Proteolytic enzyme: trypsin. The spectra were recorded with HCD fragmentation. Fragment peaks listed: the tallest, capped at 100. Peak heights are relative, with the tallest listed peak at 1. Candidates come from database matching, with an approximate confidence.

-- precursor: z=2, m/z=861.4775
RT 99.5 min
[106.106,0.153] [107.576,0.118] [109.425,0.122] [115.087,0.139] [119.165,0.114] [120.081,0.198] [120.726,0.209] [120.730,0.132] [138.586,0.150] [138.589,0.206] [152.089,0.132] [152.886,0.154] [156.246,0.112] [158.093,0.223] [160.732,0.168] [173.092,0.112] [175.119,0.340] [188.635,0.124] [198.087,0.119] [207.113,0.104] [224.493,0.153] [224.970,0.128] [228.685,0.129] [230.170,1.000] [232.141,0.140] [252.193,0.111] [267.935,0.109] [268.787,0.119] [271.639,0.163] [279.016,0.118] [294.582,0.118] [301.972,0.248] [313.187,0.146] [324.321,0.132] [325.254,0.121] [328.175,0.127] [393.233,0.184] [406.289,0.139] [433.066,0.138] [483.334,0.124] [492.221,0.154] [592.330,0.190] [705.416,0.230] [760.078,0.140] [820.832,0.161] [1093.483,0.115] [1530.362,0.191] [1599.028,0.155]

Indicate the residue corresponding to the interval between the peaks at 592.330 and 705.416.
The difference is 113.086, which corresponds to leucine or isoleucine (L/I), residue mass 113.084.

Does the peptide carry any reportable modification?
Yes, it bears a TMT 6/10/11-plex tag on the N-terminus.

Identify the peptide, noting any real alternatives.
[TMT6plex]-YAQLLAVIEEMGR
Confidence: 0.99

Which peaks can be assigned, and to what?
175.119 (y1) | 232.141 (y2) | 492.221 (y4) | 393.233 (b1) | 592.330 (b3) | 705.416 (b4) | 158.093 (y1-NH3) | 230.170 (cleaved tag)

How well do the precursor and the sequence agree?
+1.1 ppm, based on a calculated m/z of 861.4765.

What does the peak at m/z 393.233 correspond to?
The ion b1 gives the peak at m/z 393.233; it corresponds to the first residue (Y), charge 1+.